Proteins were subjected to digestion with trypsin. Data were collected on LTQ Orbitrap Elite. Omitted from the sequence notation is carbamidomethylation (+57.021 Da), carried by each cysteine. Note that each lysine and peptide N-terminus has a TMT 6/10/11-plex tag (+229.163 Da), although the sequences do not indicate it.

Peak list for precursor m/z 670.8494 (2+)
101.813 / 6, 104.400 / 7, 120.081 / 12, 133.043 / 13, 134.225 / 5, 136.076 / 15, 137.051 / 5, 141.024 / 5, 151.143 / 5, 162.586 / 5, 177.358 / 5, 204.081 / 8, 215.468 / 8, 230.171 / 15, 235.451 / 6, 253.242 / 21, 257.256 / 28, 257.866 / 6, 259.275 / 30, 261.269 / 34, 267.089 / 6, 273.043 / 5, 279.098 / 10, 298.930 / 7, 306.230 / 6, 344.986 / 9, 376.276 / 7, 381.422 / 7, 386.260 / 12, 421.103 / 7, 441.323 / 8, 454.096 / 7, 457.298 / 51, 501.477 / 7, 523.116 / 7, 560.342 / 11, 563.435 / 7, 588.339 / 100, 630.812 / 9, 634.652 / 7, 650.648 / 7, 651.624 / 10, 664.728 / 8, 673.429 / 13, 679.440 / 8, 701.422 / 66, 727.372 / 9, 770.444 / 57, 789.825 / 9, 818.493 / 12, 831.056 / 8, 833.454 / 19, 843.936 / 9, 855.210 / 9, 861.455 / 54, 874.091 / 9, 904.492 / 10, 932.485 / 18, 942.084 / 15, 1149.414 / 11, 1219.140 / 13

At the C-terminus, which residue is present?
It is tyrosine (Y).

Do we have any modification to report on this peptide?
Modifications to report: none.

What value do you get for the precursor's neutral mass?
The m/z less the proton mass (1.00728), all multiplied by 2, is 1339.684 Da.

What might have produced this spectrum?
GVAMLCALNY - 0.95

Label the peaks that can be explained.
| m/z | ion |
|---|---|
| 588.339 | b4 |
| 701.422 | b5 |
| 861.455 | b6 |
| 457.298 | b3 |
| 833.454 | a6 |
| 932.485 | b7 |
| 136.076 | Y immonium |
| 230.171 | intact tag |
| 133.043 | C(cam) immonium |
| 673.429 | a5 |
| 386.260 | b2 |
| 560.342 | a4 |
| 279.098 | y2-NH3 |
| 904.492 | a7 |

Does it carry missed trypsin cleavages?
None.